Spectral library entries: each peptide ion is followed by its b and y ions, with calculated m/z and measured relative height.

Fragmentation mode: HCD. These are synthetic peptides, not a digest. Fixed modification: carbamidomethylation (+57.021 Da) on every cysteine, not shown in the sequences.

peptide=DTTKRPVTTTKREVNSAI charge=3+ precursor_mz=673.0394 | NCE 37
• 132.102;100 (y(1))
• 203.139;39 (y(2))
• 217.082;24 (b(2))
• 399.727;7 (b(7) 2+)
• 450.251;8 (b(8) 2+)
• 602.326;30 (b(5))
• 693.397;12 (b(12) 2+)
• 757.918;23 (b(13) 2+)
• 786.447;12 (y(14) 2+)
• 788.426;9 (y(7))
• 798.447;15 (b(7))
• 807.452;32 (b(14) 2+)
• 850.494;37 (y(15) 2+)
• 864.474;73 (b(15) 2+)
• 899.495;76 (b(8))
• 901.018;32 (y(16) 2+)
• 907.990;68 (b(16) 2+)
• 943.508;70 (b(17) 2+)
• 1000.542;7 (b(9))
• 1017.569;10 (y(9))
• 1118.616;7 (y(10))

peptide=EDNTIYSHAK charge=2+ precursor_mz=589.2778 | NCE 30
• 147.113;9 (y(1))
• 218.150;10 (y(2))
• 245.077;9 (b(2))
• 355.209;14 (y(3))
• 359.120;6 (b(3))
• 359.698;1 (y(6) 2+)
• 410.222;2 (y(7) 2+)
• 442.241;29 (y(4))
• 460.167;9 (b(4))
• 467.243;5 (y(8) 2+)
• 524.757;3 (y(9) 2+)
• 573.251;2 (b(5))
• 605.304;100 (y(5))
• 718.388;46 (y(6))
• 819.436;20 (y(7))
• 933.479;14 (y(8))
• 960.406;1 (b(8))
• 1031.443;2 (b(9))
• 1048.506;3 (y(9))

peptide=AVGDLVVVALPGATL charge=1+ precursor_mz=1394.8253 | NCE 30
• 171.113;5 (b(2))
• 228.134;1 (b(3))
• 233.150;2 (y(2))
• 304.187;1 (y(3))
• 343.161;21 (b(4))
• 361.208;1 (y(4))
• 456.245;50 (b(5))
• 458.261;86 (y(5))
• 555.314;100 (b(6))
• 571.345;24 (y(6))
• 642.382;1 (y(7))
• 654.382;87 (b(7))
• 741.451;1 (y(8))
• 753.451;30 (b(8))
• 824.488;30 (b(9))
• 937.572;4 (b(10))

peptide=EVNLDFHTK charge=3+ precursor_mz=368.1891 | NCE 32
• 147.113;22 (y(1))
• 193.113;10 (y(3) 2+)
• 229.118;16 (b(2))
• 248.160;56 (y(2))
• 266.648;29 (y(4) 2+)
• 324.161;27 (y(5) 2+)
• 343.161;9 (b(3))
• 380.703;11 (y(6) 2+)
• 385.219;62 (y(3))
• 532.288;63 (y(4))
• 647.315;100 (y(5))
• 760.399;16 (y(6))
• 874.442;2 (y(7))

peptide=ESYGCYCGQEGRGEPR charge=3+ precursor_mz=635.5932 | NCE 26
• 175.119;1 (y(1))
• 217.082;9 (b(2))
• 272.172;20 (y(2))
• 336.183;4 (y(6) 2+)
• 400.704;4 (y(7) 2+)
• 458.236;2 (y(4))
• 464.733;4 (y(8) 2+)
• 493.244;32 (y(9) 2+)
• 573.259;52 (y(10) 2+)
• 654.791;94 (y(11) 2+)
• 734.806;38 (y(12) 2+)
• 763.317;100 (y(13) 2+)
• 817.304;2 (b(14) 2+)
• 844.849;27 (y(14) 2+)
• 888.365;5 (y(15) 2+)

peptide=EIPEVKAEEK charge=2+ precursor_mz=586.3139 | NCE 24
• 147.113;1 (y(1))
• 243.134;7 (b(2))
• 276.155;3 (y(2))
• 340.187;1 (b(3))
• 352.203;1 (y(6) 2+)
• 405.198;1 (y(3))
• 416.724;1 (y(7) 2+)
• 465.251;100 (y(8) 2+)
• 469.229;1 (b(4))
• 476.235;1 (y(4))
• 521.793;2 (y(9) 2+)
• 568.298;1 (b(5))
• 604.330;1 (y(5))
• 703.398;2 (y(6))
• 767.430;1 (b(7))
• 832.441;1 (y(7))
• 896.472;1 (b(8))
• 929.494;15 (y(8))
• 1025.515;1 (b(9))

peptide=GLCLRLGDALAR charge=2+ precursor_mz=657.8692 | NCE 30
• 171.113;8 (b(2))
• 175.119;40 (y(1))
• 246.156;3 (y(2))
• 331.143;18 (b(3))
• 430.277;98 (y(4))
• 436.259;2 (y(8) 2+)
• 478.753;3 (b(9) 2+)
• 492.801;6 (y(9) 2+)
• 600.329;9 (b(5))
• 602.326;17 (y(6))
• 715.410;18 (y(7))
• 885.461;100 (b(8))
• 956.498;12 (b(9))
• 1069.582;15 (b(10))
• 1140.619;27 (b(11))

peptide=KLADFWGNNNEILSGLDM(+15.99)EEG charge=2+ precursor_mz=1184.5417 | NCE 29
• 205.082;2 (y(2))
• 242.186;6 (b(2))
• 313.223;17 (b(3))
• 334.124;23 (y(3))
• 428.250;35 (b(4))
• 481.160;65 (y(4))
• 575.319;36 (b(5))
• 580.778;2 (b(10) 2+)
• 596.187;51 (y(5))
• 645.299;19 (b(11) 2+)
• 701.841;7 (b(12) 2+)
• 709.271;15 (y(6))
• 758.383;6 (b(13) 2+)
• 761.398;66 (b(6))
• 766.292;46 (y(7))
• 801.899;3 (b(14) 2+)
• 818.420;18 (b(7))
• 830.410;6 (b(15) 2+)
• 853.324;100 (y(8))
• 886.952;3 (b(16) 2+)
• 932.462;22 (b(8))
• 944.465;5 (b(17) 2+)
• 966.408;78 (y(9))
• 1017.983;4 (b(18) 2+)
• 1046.505;17 (b(9))
• 1079.493;10 (y(10))
• 1082.504;5 (b(19) 2+)
• 1160.548;14 (b(10))
• 1289.591;31 (b(11))
• 1402.675;35 (b(12))
• 1515.759;8 (b(13))

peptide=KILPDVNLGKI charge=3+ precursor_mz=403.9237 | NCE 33
• 132.102;13 (y(1))
• 215.655;2 (y(4) 2+)
• 226.665;1 (b(4) 2+)
• 242.186;9 (b(2))
• 260.197;32 (y(2))
• 317.218;62 (y(3))
• 355.270;86 (b(3))
• 428.250;2 (y(8) 2+)
• 430.302;29 (y(4))
• 452.323;5 (b(4))
• 544.345;25 (y(5))
• 567.350;100 (b(5))
• 643.414;2 (y(6))
• 666.419;10 (b(6))
• 780.461;6 (b(7))

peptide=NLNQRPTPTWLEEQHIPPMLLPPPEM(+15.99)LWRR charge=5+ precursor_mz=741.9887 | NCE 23
• 175.119;4 (y(1))
• 228.134;27 (b(2))
• 313.672;3 (b(5) 2+)
• 342.177;3 (b(3))
• 399.878;29 (y(9) 3+)
• 412.722;5 (b(7) 2+)
• 437.573;4 (y(10) 3+)
• 461.249;2 (b(8) 2+)
• 470.236;2 (b(4))
• 502.261;2 (y(7) 2+)
• 511.773;8 (b(9) 2+)
• 550.787;7 (y(8) 2+)
• 551.299;10 (y(13) 3+)
• 583.649;100 (y(14) 3+)
• 599.313;93 (y(9) 2+)
• 604.812;10 (b(10) 2+)
• 615.639;10 (b(15) 3+)
• 621.344;4 (y(15) 3+)
• 626.337;3 (b(5))
• 653.334;13 (b(16) 3+)
• 655.856;15 (y(10) 2+)
• 661.354;9 (b(11) 2+)
• 685.685;8 (b(17) 3+)
• 709.717;2 (y(17) 3+)
• 712.398;10 (y(11) 2+)
• 718.036;4 (b(18) 3+)
• 725.875;5 (b(12) 2+)
• 752.731;4 (y(18) 3+)
• 790.397;4 (b(13) 2+)
• 795.745;12 (y(19) 3+)
• 799.411;3 (b(20) 3+)
• 824.437;9 (b(7))
• 826.444;15 (y(13) 2+)
• 833.440;10 (y(20) 3+)
• 874.971;49 (y(14) 2+)
• 895.466;9 (y(21) 3+)
• 906.461;4 (y(6))
• 922.956;12 (b(15) 2+)
• 931.513;5 (y(15) 2+)
• 961.500;6 (y(23) 3+)
• 979.498;20 (b(16) 2+)
• 1022.538;4 (b(9))
• 1027.533;4 (y(25) 3+)
• 1142.071;9 (b(19) 2+)
• 1198.613;10 (b(20) 2+)

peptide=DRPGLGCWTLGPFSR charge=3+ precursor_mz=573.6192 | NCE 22
• 175.119;1 (y(1))
• 253.640;9 (y(4) 2+)
• 262.151;1 (y(2))
• 272.135;6 (b(2))
• 282.150;7 (y(5) 2+)
• 338.692;8 (y(6) 2+)
• 378.677;8 (b(7) 2+)
• 389.216;6 (y(7) 2+)
• 426.210;3 (b(4))
• 471.716;12 (b(8) 2+)
• 482.256;6 (y(8) 2+)
• 506.272;34 (y(4))
• 522.240;44 (b(9) 2+)
• 539.294;3 (b(5))
• 562.271;2 (y(9) 2+)
• 563.294;100 (y(5))
• 578.782;37 (b(10) 2+)
• 596.315;3 (b(6))
• 607.293;26 (b(11) 2+)
• 676.378;43 (y(6))
• 724.361;6 (y(13) 2+)
• 756.346;15 (b(7))
• 777.425;24 (y(7))
• 942.425;9 (b(8))
• 963.505;6 (y(8))
• 1043.473;8 (b(9))
• 1156.557;2 (b(10))
• 1213.578;3 (b(11))

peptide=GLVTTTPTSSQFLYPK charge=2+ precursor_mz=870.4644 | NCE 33
• 147.113;12 (y(1))
• 171.113;28 (b(2))
• 244.166;52 (y(2))
• 270.181;29 (b(3))
• 371.229;27 (b(4))
• 407.229;25 (y(3))
• 472.277;4 (b(5))
• 520.313;7 (y(4))
• 573.324;4 (b(6))
• 584.306;9 (y(10) 2+)
• 634.830;4 (y(11) 2+)
• 667.381;10 (y(5))
• 795.440;6 (y(6))
• 882.472;6 (y(7))
• 969.504;12 (y(8))
• 1070.552;9 (y(9))
• 1167.604;100 (y(10))
• 1268.652;20 (y(11))
• 1369.700;23 (y(12))
• 1470.747;14 (y(13))